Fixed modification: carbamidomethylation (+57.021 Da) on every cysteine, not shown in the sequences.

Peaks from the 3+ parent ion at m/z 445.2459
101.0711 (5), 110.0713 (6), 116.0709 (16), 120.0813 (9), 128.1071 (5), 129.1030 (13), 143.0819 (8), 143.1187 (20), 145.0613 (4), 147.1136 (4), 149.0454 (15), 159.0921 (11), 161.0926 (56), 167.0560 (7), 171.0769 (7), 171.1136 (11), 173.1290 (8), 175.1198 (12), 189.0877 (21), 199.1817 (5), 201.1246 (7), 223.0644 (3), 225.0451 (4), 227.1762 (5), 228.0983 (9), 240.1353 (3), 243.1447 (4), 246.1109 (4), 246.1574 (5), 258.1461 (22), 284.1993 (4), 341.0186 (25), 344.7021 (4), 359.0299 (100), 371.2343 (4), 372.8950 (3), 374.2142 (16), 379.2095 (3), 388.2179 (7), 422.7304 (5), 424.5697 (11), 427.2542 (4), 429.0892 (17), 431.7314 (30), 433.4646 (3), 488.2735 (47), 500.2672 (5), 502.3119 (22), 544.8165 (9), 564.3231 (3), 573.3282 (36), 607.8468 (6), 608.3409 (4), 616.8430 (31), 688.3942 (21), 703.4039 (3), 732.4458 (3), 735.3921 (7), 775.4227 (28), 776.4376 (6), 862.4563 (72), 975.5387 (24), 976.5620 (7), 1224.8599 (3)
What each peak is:
* 175.1198 = y1
* 246.1574 = y2
* 374.2142 = y3
* 502.3119 = y4
* 688.3942 = y5
* 344.7021 = y5++
* 775.4227 = y6
* 388.2179 = y6++
* 862.4563 = y7
* 431.7314 = y7++
* 975.5387 = y8
* 488.2735 = y8++
* 544.8165 = y9++
* 573.3282 = y10++
* 616.8430 = y11++
* 189.0877 = b2
* 246.1109 = b3
* 243.1447 = y4-NH3++
* 379.2095 = y6-H2O++
* 422.7304 = y7-H2O++
* 564.3231 = y10-H2O++
* 171.0769 = b2-H2O
* 228.0983 = b3-H2O
* 161.0926 = a2
* 143.1187 = int. GL-CO
* 145.0613 = int. SG
* 171.1136 = int. GL
* 173.1290 = int. LS-CO
* 199.1817 = int. LL-CO
* 201.1246 = int. LS
* 227.1762 = int. LL
* 240.1353 = int. SGL-H2O
* 258.1461 = int. SGL
* 284.1993 = int. GLL
* 101.0711 = Q immonium
* 159.0921 = W immonium
Call: TSGLLSSWKQAR (near certain, 99%)
Molecular formula: C58H96N18O18 | Calculated monoisotopic mass: 1332.7150 Da | Error: +0.7 ppm | Bond coverage: 11 of 11 | Protein: Thyroglobulin (TG, P01266) | Position in protein: 1082-1093 | Protein's organism: Homo sapiens

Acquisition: The sample under study is from Homo sapiens. Protease: trypsin. Precursor fragmentation: HCD.